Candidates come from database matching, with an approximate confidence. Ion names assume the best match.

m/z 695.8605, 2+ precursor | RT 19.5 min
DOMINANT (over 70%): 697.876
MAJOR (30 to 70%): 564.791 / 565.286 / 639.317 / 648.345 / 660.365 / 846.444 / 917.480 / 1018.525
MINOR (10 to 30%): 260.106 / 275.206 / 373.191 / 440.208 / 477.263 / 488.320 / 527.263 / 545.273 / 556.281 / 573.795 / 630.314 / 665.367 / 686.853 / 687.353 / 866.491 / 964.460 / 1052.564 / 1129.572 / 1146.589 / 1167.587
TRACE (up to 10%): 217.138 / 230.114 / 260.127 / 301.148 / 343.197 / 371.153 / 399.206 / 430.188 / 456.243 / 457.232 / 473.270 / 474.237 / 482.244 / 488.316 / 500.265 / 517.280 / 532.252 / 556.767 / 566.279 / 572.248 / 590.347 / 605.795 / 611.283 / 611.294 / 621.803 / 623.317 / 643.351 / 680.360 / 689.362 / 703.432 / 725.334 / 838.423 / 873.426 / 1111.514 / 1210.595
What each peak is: 217.138 a2 | 230.114 internal QT | 260.106 internal MQ | 275.206 y2 | 301.148 internal QTA | 373.191 b3 | 474.237 b4 | 488.320 y4 | 517.280 a5 | 527.263 b5-H2O | 545.273 b5 | 564.791 y10-H2O(2+) | 565.286 y10-NH3(2+) | 573.795 y10(2+) | 630.314 y11-H2O(2+) | 639.317 y11(2+) | 660.365 y6 | 686.853 parent-H2O(2+) | 687.353 parent-H2O(2+) iso1 | 846.444 y7 | 917.480 y8 | 1018.525 y9 | 1146.589 y10
Sequences that fit: {"LMQTAWGDNVKK": "confident, 99%"}
Modified residues: none | Molecular formula: C61H99N17O18S | Mass error: -0.7 ppm | Observed mass: 1389.706 Da | Order not shown by the fragments: G7-D8, N9-V10

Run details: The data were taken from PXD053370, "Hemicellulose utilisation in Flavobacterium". The analysed material came from Flavobacterium sp. F52. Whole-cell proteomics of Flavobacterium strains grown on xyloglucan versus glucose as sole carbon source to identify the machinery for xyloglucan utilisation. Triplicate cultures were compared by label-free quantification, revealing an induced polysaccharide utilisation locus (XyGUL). Recorded for this sample: strain: DSM2064 (UW101); material: whole cells; medium: minimal A medium with xyloglucan. For digestion, trypsin was used. The mass spectrometer used for acquisition was Orbitrap Fusion.